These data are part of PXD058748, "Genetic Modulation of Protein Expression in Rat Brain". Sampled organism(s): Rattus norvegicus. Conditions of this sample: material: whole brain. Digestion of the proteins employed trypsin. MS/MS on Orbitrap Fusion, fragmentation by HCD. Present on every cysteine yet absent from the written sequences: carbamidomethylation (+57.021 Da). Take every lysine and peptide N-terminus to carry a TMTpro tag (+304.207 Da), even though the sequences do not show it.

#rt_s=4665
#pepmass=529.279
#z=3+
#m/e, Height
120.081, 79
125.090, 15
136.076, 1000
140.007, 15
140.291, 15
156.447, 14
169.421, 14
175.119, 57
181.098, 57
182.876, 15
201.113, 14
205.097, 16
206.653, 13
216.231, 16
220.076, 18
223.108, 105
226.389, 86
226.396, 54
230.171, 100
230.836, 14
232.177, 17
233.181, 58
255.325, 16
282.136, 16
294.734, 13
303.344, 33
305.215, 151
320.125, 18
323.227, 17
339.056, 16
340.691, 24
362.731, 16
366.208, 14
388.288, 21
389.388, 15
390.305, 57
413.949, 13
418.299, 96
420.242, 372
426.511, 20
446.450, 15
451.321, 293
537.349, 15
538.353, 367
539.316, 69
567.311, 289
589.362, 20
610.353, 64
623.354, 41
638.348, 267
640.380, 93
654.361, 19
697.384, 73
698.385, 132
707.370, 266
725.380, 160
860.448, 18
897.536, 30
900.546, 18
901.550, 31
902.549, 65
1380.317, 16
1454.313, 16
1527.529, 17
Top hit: DFASYCSK
Match confidence: 99%
Modifications: only the fixed ones
Monoisotopic mass: 1584.8103 Da
Intensity explained: 70%
Protein's organism: Rattus norvegicus
Measured neutral mass: 1584.815 Da
Stretches of unproven order: none
Fragment assignments: {"120.081": "F immonium", "136.076": "Y immonium", "305.215": "intact tag", "340.691": "y3-H2O++", "420.242": "b1", "451.321": "y1", "538.353": "y2", "539.316": "a2", "567.311": "b2", "610.353": "a3", "638.348": "b3", "697.384": "a4", "698.385": "y3", "707.370": "b4-H2O", "725.380": "b4"}